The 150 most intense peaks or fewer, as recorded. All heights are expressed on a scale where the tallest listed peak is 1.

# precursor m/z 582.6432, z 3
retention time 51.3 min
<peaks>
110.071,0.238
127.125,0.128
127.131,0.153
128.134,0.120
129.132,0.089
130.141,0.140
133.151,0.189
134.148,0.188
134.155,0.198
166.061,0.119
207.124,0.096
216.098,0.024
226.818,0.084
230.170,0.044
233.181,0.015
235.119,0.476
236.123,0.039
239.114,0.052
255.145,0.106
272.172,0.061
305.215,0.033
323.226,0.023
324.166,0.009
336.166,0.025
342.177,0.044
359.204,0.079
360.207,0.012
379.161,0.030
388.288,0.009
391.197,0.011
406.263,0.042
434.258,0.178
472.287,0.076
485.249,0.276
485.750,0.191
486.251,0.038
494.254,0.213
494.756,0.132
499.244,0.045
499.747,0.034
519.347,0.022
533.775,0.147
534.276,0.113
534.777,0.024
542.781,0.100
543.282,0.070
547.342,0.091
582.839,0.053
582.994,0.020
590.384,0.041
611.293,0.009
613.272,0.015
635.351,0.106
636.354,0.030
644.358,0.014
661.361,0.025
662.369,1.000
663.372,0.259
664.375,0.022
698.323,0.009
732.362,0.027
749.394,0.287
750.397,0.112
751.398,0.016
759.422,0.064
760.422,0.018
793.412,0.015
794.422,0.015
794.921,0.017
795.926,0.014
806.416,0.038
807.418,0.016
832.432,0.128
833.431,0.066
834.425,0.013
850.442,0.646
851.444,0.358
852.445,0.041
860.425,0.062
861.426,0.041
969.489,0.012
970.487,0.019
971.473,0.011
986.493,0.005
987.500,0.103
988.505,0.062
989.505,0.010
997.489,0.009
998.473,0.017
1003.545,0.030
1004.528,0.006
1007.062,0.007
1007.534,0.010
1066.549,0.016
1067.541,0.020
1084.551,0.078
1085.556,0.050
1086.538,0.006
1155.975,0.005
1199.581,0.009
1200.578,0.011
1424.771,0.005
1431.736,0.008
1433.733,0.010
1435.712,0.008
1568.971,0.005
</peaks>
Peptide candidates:
1. (tmtpro)-EIDPHTNYLSPR | 99%
PTMs: a TMTpro tag on the N-terminus; Precursor error: +0.5 ppm; Bonds covered: 10 of 11; Order not fixed by the main ion series: P11-R12
Fragment ions: 272.172: y2, 359.204: y3, 472.287: y4, 635.351: y5, 749.394: y6, 850.442: y7, 987.500: y8, 494.254: y8^2+, 1084.551: y9, 542.781: y9^2+, 1199.581: y10, 434.258: b1, 547.342: b2, 662.369: b3, 759.422: b4, 255.145: y2-NH3, 342.177: y3-NH3, 732.362: y6-NH3, 832.432: y7-H2O, 969.489: y8-H2O, 485.249: y8-H2O^2+, 1066.549: y9-H2O, 533.775: y9-H2O^2+, 644.358: b3-H2O, 406.263: a1, 519.347: a2, 207.124: internal PH-CO, 216.098: internal TN, 235.119: internal PH, 239.114: internal HT, 336.166: internal PHT, 379.161: internal TNY, 391.197: internal NYL, 613.272: internal PHTNY, 110.071: immonium H, 305.215: intact tag, 127.125: tag reporter, 127.131: tag reporter, 128.134: tag reporter, 129.132: tag reporter, 130.141: tag reporter, 133.151: tag reporter, 134.148: tag reporter, 134.155: tag reporter, 236.123: internal PH 13C, 360.207: y3 13C, 485.750: y8-H2O^2+ 13C, 486.251: y8-H2O^2+ 13C2, 494.756: y8^2+ 13C, 534.276: y9-H2O^2+ 13C, 534.777: y9-H2O^2+ 13C2, 543.282: y9^2+ 13C, 636.354: y5 13C, 663.372: b3 13C, 664.375: b3 13C2, 750.397: y6 13C, 751.398: y6 13C2, 760.422: b4 13C, 833.431: y7-H2O 13C, 851.444: y7 13C, 852.445: y7 13C2, 988.505: y8 13C, 989.505: y8 13C2, 1085.556: y9 13C, 1200.578: y10 13C

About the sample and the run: The digestion used trypsin. Analysis was carried out on Orbitrap Fusion Lumos.